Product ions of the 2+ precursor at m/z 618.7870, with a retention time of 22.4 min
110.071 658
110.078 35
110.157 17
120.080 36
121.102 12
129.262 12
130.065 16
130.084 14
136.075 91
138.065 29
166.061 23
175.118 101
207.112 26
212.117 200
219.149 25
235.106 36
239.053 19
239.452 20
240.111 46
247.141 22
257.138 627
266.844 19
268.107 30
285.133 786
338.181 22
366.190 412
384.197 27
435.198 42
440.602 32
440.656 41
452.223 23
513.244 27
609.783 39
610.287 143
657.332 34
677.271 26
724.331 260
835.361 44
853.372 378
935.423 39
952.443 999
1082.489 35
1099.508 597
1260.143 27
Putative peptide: HFVENGTNYR
Confidence in the match: confident
Alternative assignments: none close
Mods: none | Chemical formula: C54H77N17O17 | Theoretical neutral mass: 1235.5683 Da | Intensity explained: 88% | Bond coverage: 8 of 9 | Protein's organism: Homo sapiens
Fragment assignments:
y1	175.118
y2	338.181
y3	452.223
y5	610.287
y6	724.331
y7	853.372
y8	952.443
y9	1099.508
b2	285.133
b3	384.197
b4	513.244
y3-NH3	435.198
y7-H2O	835.361
y8-NH3	935.423
y9-NH3	1082.489
b3-H2O	366.190
a2	257.138
prec-H2O²⁺	609.783
internal FV-CO	219.149
internal FV	247.141
immonium H	110.071
immonium F	120.080
immonium Y	136.075

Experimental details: This one is from Homo sapiens. Cleavage enzyme: trypsin. Precursor fragmentation: HCD.